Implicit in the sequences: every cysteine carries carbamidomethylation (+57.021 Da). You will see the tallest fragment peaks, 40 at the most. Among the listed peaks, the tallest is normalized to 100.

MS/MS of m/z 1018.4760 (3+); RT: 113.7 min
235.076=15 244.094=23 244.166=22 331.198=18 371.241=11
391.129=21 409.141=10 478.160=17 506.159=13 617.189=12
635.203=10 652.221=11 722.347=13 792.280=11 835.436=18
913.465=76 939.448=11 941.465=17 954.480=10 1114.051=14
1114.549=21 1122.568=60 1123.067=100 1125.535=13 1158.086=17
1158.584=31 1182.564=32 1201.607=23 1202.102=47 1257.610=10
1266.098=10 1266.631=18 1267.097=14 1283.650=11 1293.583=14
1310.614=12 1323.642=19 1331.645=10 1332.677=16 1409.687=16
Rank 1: SSSM(ox)NESAPTGITDHIVQGPDPNLEESPK (confidence 90%)
PTMs: oxidation on M4 | Chemical formula: C126H201N35O51S | Intensity explained: 79% | Protein: OCIA domain-containing protein 1 (OCIAD1, Q9NX40) | Protein positions: 165-193 | Taxon: Homo sapiens | Residues whose order the peaks leave open: S1-M4, P9-I16, P20-D21, P22-E26, P28-K29
Assignments:
235.076=15 [int SM(ox)] 244.094=23 [b3-H2O] 244.166=22 [y2] 331.198=18 [y3] 371.241=11 [n/a]
391.129=21 [b4-H2O] 409.141=10 [b4] 478.160=17 [int SM(ox)NE] 506.159=13 [b5-NH3] 617.189=12 [n/a]
635.203=10 [b6-NH3] 652.221=11 [b6] 722.347=13 [n/a] 792.280=11 [b8-H2O] 835.436=18 [n/a]
913.465=76 [y8] 939.448=11 [n/a] 941.465=17 [n/a] 954.480=10 [n/a] 1114.051=14 [y21-NH3²⁺]
1114.549=21 [y21-NH3²⁺ M+1] 1122.568=60 [y21²⁺] 1123.067=100 [y21²⁺ M+1] 1125.535=13 [y10] 1158.086=17 [y22²⁺]
1158.584=31 [y22²⁺ M+1] 1182.564=32 [y11] 1201.607=23 [y23²⁺] 1202.102=47 [y23²⁺ M+1] 1257.610=10 [y24-NH3²⁺]
1266.098=10 [y24²⁺] 1266.631=18 [n/a] 1267.097=14 [n/a] 1283.650=11 [n/a] 1293.583=14 [y12-NH3]
1310.614=12 [y12] 1323.642=19 [n/a] 1331.645=10 [n/a] 1332.677=16 [n/a] 1409.687=16 [y13]

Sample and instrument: The sample was taken from Homo sapiens. Experimental condition: method: Q Exactive, LC-MS/MS. The data were collected using HCD fragmentation.